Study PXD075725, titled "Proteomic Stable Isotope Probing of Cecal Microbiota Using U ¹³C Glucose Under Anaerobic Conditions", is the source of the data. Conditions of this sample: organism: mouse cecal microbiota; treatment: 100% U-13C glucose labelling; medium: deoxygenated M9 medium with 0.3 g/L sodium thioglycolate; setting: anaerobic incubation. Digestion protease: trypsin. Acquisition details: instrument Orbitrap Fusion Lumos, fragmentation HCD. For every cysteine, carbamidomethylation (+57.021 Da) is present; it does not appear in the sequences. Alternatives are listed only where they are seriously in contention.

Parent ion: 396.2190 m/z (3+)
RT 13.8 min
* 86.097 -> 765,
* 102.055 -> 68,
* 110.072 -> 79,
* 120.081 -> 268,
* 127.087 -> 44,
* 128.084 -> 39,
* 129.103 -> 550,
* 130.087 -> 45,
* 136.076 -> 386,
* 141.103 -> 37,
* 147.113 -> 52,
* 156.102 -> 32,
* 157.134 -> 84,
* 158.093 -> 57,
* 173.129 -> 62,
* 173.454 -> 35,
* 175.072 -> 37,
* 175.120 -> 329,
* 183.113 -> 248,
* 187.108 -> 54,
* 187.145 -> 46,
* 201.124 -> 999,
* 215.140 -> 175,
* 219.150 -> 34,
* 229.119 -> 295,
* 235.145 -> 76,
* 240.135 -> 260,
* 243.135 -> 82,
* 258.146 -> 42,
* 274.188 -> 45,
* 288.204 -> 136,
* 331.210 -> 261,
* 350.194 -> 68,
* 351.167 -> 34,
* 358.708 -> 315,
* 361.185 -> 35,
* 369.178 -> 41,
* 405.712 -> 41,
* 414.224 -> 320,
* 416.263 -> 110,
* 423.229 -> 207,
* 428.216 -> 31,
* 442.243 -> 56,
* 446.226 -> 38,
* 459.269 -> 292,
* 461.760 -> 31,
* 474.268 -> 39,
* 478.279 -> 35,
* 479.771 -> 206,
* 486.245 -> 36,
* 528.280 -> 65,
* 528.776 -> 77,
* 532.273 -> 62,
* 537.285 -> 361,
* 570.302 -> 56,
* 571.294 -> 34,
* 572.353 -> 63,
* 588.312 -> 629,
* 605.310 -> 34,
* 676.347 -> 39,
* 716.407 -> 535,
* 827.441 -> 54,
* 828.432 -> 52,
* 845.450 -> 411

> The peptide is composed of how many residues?
Its length is 10 residues.

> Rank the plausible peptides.
LDIEKEQGVR
Confidence in the match: very strong
Other contenders: none

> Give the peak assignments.
86.097: imm. L/I; 102.055: imm. E; 158.093: y1-NH3; 175.120: y1; 201.124: a2; 215.140: IE-CO internal; 229.119: b2; 240.135: EK-H2O internal; 243.135: IE internal; 258.146: EK internal; 274.188: y2; 331.210: y3; 350.194: y6-NH3²⁺; 358.708: y6²⁺; 414.224: y7-H2O²⁺; 423.229: y7²⁺; 442.243: y4-NH3; 459.269: y4; 479.771: y8²⁺; 528.280: y9-H2O²⁺; 528.776: y9-NH3²⁺; 537.285: y9²⁺; 570.302: y5-H2O; 588.312: y5; 716.407: y6; 827.441: y7-H2O; 828.432: y7-NH3; 845.450: y7